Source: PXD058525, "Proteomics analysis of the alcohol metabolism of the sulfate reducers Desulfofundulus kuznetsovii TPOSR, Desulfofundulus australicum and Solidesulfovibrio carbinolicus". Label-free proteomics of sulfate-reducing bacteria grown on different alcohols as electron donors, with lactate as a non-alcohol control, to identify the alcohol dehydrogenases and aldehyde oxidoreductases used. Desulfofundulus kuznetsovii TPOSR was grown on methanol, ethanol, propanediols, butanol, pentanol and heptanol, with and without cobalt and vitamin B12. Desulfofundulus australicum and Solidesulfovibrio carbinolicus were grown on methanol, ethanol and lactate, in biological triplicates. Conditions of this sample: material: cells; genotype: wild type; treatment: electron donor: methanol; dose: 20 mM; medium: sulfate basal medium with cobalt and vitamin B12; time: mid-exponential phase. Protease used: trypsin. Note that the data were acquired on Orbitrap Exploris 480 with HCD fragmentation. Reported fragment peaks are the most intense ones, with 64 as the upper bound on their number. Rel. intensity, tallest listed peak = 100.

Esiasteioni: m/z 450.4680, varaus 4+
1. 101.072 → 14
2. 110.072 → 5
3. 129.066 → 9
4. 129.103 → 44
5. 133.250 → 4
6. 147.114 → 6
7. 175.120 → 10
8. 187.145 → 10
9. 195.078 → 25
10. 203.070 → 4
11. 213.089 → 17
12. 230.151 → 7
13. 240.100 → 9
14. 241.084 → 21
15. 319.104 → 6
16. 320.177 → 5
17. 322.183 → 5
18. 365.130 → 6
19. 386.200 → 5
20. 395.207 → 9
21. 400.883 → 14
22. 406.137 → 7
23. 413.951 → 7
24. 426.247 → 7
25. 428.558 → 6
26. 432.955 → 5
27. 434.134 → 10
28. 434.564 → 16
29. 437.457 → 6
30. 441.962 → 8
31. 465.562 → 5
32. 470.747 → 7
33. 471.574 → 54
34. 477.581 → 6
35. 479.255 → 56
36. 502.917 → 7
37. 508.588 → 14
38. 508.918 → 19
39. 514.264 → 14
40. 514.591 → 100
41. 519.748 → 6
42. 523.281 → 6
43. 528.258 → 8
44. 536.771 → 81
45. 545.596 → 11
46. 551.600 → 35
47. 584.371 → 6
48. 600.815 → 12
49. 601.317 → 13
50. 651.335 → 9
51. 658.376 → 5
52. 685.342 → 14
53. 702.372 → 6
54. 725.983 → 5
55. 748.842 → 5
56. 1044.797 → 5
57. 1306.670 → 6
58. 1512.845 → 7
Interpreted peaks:
imm Q 101.072
imm H 110.072
y1 175.120
a2 213.089
b2 241.084
y3-NH3 386.200
y10^3 400.883
y11^3 434.564
y8-NH3^2 470.747
y12^3 477.581
y8^2 479.255
y9-NH3^2 528.258
y9^2 536.771
y10^2 600.815
y10^2+i 601.317
y11^2 651.335
Candidate: (pyro)-QEQETKDGGFHRVER
How sure: 0.99
Elemental formula: C75H115N25O27; Calculated mass: 1797.8394 Da; Intensity explained: 35%; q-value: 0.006; Protein match: Hsp20/alpha crystallin family protein (C3Y92_06030, A0A4V0YQM5); Location: 124-138; Neutral mass: 1797.843 Da; Order not fixed by the main ion series: Q1-E2, G8-E14